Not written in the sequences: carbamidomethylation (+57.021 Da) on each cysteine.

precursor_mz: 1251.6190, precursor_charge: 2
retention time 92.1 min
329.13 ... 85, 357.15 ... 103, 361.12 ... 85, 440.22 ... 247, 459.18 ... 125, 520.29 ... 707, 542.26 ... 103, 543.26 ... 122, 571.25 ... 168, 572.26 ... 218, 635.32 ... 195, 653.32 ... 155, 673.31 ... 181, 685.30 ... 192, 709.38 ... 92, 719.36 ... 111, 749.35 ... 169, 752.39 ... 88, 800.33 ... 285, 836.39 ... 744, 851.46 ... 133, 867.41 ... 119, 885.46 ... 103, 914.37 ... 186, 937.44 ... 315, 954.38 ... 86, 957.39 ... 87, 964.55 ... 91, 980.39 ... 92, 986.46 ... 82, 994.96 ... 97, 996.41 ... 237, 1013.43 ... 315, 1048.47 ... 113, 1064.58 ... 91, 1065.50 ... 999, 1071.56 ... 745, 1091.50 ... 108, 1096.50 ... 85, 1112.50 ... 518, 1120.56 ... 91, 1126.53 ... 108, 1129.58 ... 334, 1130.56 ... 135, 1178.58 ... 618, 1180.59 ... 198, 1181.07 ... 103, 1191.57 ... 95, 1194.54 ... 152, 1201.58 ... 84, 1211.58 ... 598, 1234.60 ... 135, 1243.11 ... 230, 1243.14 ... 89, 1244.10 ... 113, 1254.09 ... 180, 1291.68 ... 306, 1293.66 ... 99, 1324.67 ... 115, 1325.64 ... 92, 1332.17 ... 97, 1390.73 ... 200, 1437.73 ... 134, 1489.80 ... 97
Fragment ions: 520.29 y4+; 635.32 y5+ +D; 749.35 y6+ +N; 836.39 y7+ +S; 937.44 y8+ +T; 1065.50 y9+ +Q; 1178.58 y10+ +L; 1291.68 y11+ +L; 1390.73 y12+ +V; 1489.80 y13+ +V; 1071.56 y19++; 361.12 b3+ +NMD; 571.25 b5+ +PL; 685.30 b6+ +N; 800.33 b7+ +D; 914.37 b8+ +N; 1013.43 b9+ +V; 1112.50 b10+ +V; 1211.58 b11+ +V; 1324.67 b12+ +L; 1437.73 b13+ +L; 1048.47 y9-NH3+; 1120.56 y20-NH3++; 996.41 b9-NH3+; 1194.54 b11-NH3+; 543.26 a5+; 1243.11 precursor-NH3++; 440.22 int(DPLN); 653.32 int(PLNDNV)
Plausible peptides:
1) NMDPLNDNVVVLLQTSNDPFTR - 0.99
PTMs: none; Elemental formula: C107H172N30O37S; Theoretical neutral mass: 2501.2220 Da; Precursor mass error: +0.6 ppm; Intensity explained: 69%; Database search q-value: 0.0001; Observed mass: 2501.223 Da; Stretches of unproven order: N1-D3, P4-L5, P19-R22

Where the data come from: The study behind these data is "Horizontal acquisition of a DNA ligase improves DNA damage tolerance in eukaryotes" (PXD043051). Sample organism: Adineta vaga. Sample conditions: material: whole animal soluble protein extract. Digestion enzyme: trypsin. What were the spectra measured on? timsTOF Pro.